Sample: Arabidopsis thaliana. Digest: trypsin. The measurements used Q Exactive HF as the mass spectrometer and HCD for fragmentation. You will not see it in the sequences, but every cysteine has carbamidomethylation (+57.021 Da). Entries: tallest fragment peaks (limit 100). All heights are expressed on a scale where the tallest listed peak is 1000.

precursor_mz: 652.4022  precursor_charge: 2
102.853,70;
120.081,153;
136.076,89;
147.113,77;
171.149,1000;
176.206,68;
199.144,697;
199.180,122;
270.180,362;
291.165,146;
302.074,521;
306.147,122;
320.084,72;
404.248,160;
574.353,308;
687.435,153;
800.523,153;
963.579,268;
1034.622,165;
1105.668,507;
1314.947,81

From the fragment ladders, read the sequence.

The neutral mass is 1302.790 Da for the 2+ precursor at m/z 652.4022.

y fragments, read from the C-terminus, starting with one water and one proton (19.018):
y1 147.113: +128.095 = K
y3 291.165: +144.052 = a gap that may be G + S (this step gives no order)
y4 404.248: +113.083 = L/I
y6 574.353: +170.105 = a gap that may be A + V, or G + L/I (this step gives no order)
y7 687.435: +113.082 = L/I
y8 800.523: +113.088 = L/I
y9 963.579: +163.056 = Y
y10 1034.622: +71.043 = A
y11 1105.668: +71.046 = A
From the last y ion to the whole peptide (MH+): 198.13 = a mass that would fit V + V

Here is the b series, read from the N-terminus and starting from a proton (1.007):
b2 199.144: +198.137 = a mass that would fit V + V
b3 270.180: +71.036 = A

These singly charged ions give only part of the sequence: <198.137>AAYLL<170.105>L<144.052>K. Mass does not tell L from I, so L stands for either.

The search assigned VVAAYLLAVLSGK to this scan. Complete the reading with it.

198.137 Da is VV, whose residues add up to 198.137.
170.105 Da is AV, whose residues add up to 170.106.
144.052 Da is SG, whose residues add up to 144.053.
The peptide's calculated mass is 1302.791 Da.

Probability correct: 0.99
Matched peaks:
mz,ion
171.149,a2
199.144,b2
1105.668,y11
270.180,b3
574.353,y6
963.579,y9
1034.622,y10
404.248,y4
687.435,y7
800.523,y8
291.165,y3
136.076,imm. Y
147.113,y1